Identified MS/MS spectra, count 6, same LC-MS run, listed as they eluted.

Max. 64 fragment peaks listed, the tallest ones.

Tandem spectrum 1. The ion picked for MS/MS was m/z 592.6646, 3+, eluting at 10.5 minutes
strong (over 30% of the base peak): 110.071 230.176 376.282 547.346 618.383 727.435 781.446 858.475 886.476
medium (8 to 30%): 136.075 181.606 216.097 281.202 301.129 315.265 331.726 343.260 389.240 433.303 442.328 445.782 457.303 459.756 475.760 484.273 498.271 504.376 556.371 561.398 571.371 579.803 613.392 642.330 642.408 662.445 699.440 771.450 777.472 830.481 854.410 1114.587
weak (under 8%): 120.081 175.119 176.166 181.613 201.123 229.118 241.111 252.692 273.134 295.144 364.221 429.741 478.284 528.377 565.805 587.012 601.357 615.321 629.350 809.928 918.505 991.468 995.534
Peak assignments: 110.071 -> imm H, 136.075 -> imm Y, 273.134 -> internal HY-CO, 301.129 -> internal HY, 315.265 -> a1+, 343.260 -> b1+, 376.282 -> y1+, 433.303 -> y2+, 457.303 -> b2+, 459.756 -> y6++, 498.271 -> b7++, 528.377 -> a3+, 547.346 -> y3+, 556.371 -> b3+, 579.803 -> b8++, 601.357 -> y4-NH3+, 613.392 -> b4+, 615.321 -> b9++, 618.383 -> y4+, 699.440 -> a5+, 727.435 -> b5+, 781.446 -> y5+, 830.481 -> a6+, 858.475 -> b6+, 918.505 -> y6+, 995.534 -> b7+
Peptide: [+229.1629]-INVGNMHYANGK[+229.1629] (confidence 99%)
Chemical formula: C72[13C]8H128N20[15N]2O21S; Calculated mass: 1774.9554 Da; Bonds covered: 11 of 11; Precursor neutral mass: 1774.972 Da

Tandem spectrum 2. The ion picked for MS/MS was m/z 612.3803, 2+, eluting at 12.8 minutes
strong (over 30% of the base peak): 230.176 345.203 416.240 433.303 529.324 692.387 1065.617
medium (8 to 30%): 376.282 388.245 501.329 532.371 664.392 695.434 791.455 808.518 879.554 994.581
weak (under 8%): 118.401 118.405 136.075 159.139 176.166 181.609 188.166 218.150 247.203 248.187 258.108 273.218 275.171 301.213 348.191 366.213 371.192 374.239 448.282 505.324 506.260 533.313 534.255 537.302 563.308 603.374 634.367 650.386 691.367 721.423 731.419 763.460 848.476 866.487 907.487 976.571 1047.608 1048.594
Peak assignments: 136.075 -> imm Y, 345.203 -> b1+, 376.282 -> y1+, 388.245 -> a2+, 416.240 -> b2+, 433.303 -> y2+, 501.329 -> a3+, 529.324 -> b3+, 532.371 -> y3+, 603.374 -> p-H2O++, 664.392 -> a4+, 692.387 -> b4+, 695.434 -> y4+, 763.460 -> a5+, 791.455 -> b5+, 808.518 -> y5+, 848.476 -> b6+, 879.554 -> y6+
Peptide: [+229.1629]-DALYVGK[+229.1629] (confidence 99%)
Chemical formula: C51[13C]8H96N10[15N]2O15; Calculated mass: 1222.7327 Da; Bonds covered: 6 of 6; Precursor neutral mass: 1222.746 Da

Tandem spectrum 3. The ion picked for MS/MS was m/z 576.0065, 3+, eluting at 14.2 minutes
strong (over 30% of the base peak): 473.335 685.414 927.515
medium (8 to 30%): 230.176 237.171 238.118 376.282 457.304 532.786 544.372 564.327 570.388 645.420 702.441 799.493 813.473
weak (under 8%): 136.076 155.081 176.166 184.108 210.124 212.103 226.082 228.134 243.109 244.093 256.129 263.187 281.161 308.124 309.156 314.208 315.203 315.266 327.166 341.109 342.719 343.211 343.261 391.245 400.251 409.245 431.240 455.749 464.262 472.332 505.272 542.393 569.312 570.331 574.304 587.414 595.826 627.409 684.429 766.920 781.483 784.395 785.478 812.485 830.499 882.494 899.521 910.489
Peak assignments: 155.081 -> internal PG, 237.171 -> y2++, 314.208 -> y4-H2O++, 315.266 -> a1+, 342.719 -> y5-H2O++, 343.211 -> y5-NH3++, 343.261 -> b1+, 376.282 -> y1+, 391.245 -> y6-H2O++, 400.251 -> y6++, 457.304 -> b2+, 473.335 -> y2+, 542.393 -> a3+, 544.372 -> y3+, 570.331 -> p-NH3+++, 570.388 -> b3+, 627.409 -> y4-H2O+, 645.420 -> y4+, 684.429 -> y5-H2O+, 685.414 -> b4+, 702.441 -> y5+, 781.483 -> y6-H2O+, 785.478 -> a5+, 799.493 -> y6+, 813.473 -> b5+, 899.521 -> a6+, 910.489 -> b6-NH3+, 927.515 -> b6+
Peptide: [+229.1629]-LNIDQNPGTAPK[+229.1629] (confidence 99%)
Chemical formula: C70[13C]8H130N18[15N]2O23; Calculated mass: 1724.9827 Da; Bonds covered: 11 of 11; Precursor neutral mass: 1724.998 Da

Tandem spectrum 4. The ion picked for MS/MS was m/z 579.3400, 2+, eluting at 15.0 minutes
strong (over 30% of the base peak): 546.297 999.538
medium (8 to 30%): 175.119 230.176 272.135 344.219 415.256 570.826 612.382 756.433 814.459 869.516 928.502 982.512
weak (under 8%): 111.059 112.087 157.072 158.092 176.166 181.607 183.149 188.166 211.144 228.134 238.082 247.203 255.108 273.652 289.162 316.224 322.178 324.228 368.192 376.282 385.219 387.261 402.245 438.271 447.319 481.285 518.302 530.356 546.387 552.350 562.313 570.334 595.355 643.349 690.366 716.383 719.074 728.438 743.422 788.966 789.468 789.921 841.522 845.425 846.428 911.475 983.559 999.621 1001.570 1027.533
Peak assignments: 112.087 -> imm R-NH3, 158.092 -> y1-NH3+, 175.119 -> y1+, 183.149 -> internal PL-CO, 211.144 -> internal PL, 228.134 -> internal LN, 272.135 -> y2-NH3+, 289.162 -> y2+, 316.224 -> a1+, 324.228 -> internal PLL, 344.219 -> b1+, 385.219 -> y3-NH3+, 387.261 -> a2+, 402.245 -> y3+, 415.256 -> b2+, 438.271 -> internal PLLN, 518.302 -> a3+, 546.297 -> b3+, 570.334 -> p-H2O++, 570.826 -> p-NH3++, 595.355 -> y5-NH3+, 612.382 -> y5+, 643.349 -> b4+, 728.438 -> a5+, 743.422 -> y6+, 756.433 -> b5+, 814.459 -> y7+, 841.522 -> a6+, 869.516 -> b6+, 983.559 -> b7+
Peptide: [+229.1629]-NAMPLLNR (confidence 99%)
Chemical formula: C47[13C]4H89N14[15N]O13S; Calculated mass: 1156.6590 Da; Bonds covered: 7 of 7; Precursor neutral mass: 1156.665 Da

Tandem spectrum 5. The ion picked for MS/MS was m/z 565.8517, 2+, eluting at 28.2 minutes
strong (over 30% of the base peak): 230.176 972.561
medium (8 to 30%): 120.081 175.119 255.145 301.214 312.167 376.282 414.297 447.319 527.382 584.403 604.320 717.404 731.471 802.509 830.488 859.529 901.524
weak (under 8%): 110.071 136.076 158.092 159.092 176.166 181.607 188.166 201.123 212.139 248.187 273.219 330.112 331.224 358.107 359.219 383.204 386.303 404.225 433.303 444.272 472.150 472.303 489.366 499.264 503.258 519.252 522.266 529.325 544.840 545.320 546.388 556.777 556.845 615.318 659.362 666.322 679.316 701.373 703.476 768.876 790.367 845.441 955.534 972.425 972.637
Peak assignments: 120.081 -> imm F, 158.092 -> y1-NH3+, 175.119 -> y1+, 255.145 -> y2-NH3+, 273.219 -> a1+, 301.214 -> b1+, 312.167 -> y3-NH3+, 383.204 -> y4-NH3+, 386.303 -> a2+, 414.297 -> b2+, 527.382 -> b3+, 556.845 -> p-H2O++, 584.403 -> b4+, 604.320 -> y6+, 703.476 -> a5+, 717.404 -> y7+, 731.471 -> b5+, 802.509 -> b6+, 830.488 -> y8+, 859.529 -> b7+
Peptide: [+229.1629]-ALIGFAGPR (confidence 99%)
Chemical formula: C50[13C]4H88N13[15N]O12; Calculated mass: 1129.6811 Da; Bonds covered: 8 of 8; Precursor neutral mass: 1129.689 Da

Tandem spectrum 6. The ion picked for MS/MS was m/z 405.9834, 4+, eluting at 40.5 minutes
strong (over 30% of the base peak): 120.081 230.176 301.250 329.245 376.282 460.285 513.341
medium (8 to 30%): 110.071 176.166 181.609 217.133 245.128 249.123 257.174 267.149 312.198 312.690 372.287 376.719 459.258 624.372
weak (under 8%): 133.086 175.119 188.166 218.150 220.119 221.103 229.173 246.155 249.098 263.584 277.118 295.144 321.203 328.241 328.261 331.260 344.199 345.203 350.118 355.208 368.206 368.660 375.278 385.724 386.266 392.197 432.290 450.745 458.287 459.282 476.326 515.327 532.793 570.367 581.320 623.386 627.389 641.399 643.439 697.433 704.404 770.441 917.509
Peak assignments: 110.071 -> imm H, 120.081 -> imm F, 217.133 -> internal PF-CO, 245.128 -> internal PF, 249.123 -> internal FE-CO, 257.174 -> y2++, 267.149 -> internal FF-CO, 277.118 -> internal FE, 295.144 -> internal FF, 301.250 -> a1+, 312.690 -> y3-NH3++, 321.203 -> y3++, 329.245 -> b1+, 376.282 -> y1+, 376.719 -> y4-H2O++, 385.724 -> y4++, 392.197 -> internal PFF, 432.290 -> a2+, 450.745 -> y5-NH3++, 459.258 -> y5++, 460.285 -> b2+, 513.341 -> y2+, 532.793 -> y6++, 581.320 -> y7++, 623.386 -> y3-H2O+, 624.372 -> y3-NH3+, 641.399 -> y3+, 704.404 -> b4+, 770.441 -> y4+, 917.509 -> y5+
Peptide: [+229.1629]-VMPFFEQHK[+229.1629] (confidence 99%)
Chemical formula: C71[13C]8H119N15[15N]2O17S; Calculated mass: 1619.8900 Da; Bonds covered: 8 of 8; Precursor neutral mass: 1619.904 Da

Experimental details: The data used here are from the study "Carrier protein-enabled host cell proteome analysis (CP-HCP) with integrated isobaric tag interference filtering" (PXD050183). The sample is from Escherichia coli. Experimental condition: strain: DH5-alpha; material: cell lysate digest; medium: LB broth. Protease for the digest: trypsin. Instrument used: Orbitrap Fusion. Fragmentation used: HCD.